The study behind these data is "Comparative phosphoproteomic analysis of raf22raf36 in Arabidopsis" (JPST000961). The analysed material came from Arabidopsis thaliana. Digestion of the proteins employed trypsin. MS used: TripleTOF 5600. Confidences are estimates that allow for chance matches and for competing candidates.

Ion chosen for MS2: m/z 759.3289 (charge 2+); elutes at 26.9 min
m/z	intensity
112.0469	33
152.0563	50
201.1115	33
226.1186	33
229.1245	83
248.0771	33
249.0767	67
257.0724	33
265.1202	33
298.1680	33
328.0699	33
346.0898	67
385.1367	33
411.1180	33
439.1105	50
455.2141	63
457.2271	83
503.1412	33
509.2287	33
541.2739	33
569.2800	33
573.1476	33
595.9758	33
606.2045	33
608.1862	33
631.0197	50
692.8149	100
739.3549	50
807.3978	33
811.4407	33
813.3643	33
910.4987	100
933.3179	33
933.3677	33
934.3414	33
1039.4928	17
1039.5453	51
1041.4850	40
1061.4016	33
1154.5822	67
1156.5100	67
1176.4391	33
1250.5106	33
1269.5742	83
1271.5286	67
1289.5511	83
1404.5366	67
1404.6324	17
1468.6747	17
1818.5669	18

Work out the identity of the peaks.
229.1245: b2
249.0767: y2
346.0898: y3-H2O
455.2141: int. PEVE
457.2271: b4
569.2800: b10-NH3++
692.8149: b12++
811.4407: b7
910.4987: b8
933.3179: y8
1039.5453: b9
1154.5822: b10
1176.4391: y10
1269.5742: b11
1271.5286: y11-H2O
1289.5511: y11

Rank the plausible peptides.
IDLDKPEVEDDDD
Probability: 99%

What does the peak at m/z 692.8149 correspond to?
Identity of m/z 692.8149: b12++ - the first 12 residues (IDLDKPEVEDDD), charge 2+.

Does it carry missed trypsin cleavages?
Missed sites: 0.

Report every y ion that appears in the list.
y2, y8, y10 and y11.